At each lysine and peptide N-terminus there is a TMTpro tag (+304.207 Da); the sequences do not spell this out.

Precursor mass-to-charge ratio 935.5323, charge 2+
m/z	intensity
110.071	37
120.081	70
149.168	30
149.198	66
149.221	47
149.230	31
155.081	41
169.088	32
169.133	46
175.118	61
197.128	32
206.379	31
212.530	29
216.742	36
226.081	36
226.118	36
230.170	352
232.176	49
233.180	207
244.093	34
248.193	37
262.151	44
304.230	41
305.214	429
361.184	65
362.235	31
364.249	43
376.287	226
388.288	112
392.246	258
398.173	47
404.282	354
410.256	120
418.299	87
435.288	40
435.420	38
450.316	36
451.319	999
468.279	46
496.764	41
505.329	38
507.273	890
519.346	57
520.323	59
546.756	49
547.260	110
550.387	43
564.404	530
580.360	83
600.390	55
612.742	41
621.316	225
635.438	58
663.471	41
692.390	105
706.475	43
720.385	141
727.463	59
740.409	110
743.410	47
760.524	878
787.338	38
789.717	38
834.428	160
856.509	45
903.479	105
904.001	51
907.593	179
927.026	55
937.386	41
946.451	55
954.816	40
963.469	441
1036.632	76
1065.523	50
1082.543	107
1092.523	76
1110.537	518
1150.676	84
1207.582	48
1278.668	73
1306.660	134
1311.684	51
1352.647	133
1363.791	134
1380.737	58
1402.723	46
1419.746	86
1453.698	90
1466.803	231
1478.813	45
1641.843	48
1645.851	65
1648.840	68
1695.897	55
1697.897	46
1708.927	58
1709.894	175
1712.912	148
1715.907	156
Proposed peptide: SN[Deamidated]NVNEFPVLK, very strong
Calculated monoisotopic mass: 1869.0493 Da
Mass error: +0.4 ppm
Explained intensity: 58%
Cleavages seen: 10 of 10
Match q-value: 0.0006
Source protein: Exportin-2 (Cse1l, Q9ERK4)
Protein's organism: Mus musculus
Order not fixed by the main ion series: none
Marked peaks:
- F immonium, 120.081
- internal PV-CO, 169.133
- internal PV, 197.128
- internal NE-H2O, 226.081
- internal NE, 244.093
- cleaved tag, 305.214
- a1, 364.249
- b1, 392.246
- y1, 451.319
- b2, 507.273
- y2, 564.404
- b3, 621.316
- y3, 663.471
- a4, 692.390
- b4, 720.385
- y4, 760.524
- b5, 834.428
- y5, 907.593
- precursor-NH3²⁺, 927.026
- b6-NH3, 946.451
- b6, 963.469
- y6, 1036.632
- a7, 1082.543
- b7-H2O, 1092.523
- b7, 1110.537
- y7, 1150.676
- b8, 1207.582
- a9, 1278.668
- b9, 1306.660
- y9, 1363.791
- b10-NH3, 1402.723
- b10, 1419.746
- y10, 1478.813

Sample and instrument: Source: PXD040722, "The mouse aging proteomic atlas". Organism: Mus musculus. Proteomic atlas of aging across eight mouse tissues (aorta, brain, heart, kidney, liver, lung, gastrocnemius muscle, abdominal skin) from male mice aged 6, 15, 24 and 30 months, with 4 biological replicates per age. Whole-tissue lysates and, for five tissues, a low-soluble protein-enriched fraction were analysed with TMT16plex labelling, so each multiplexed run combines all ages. Conditions of this sample: strain: C57BL/6J; genotype: wild type; mixed in run: ages 6, 15, 24 and 30 months. Peptides were produced with trypsin as the protease. The instrument used was Orbitrap Fusion Lumos.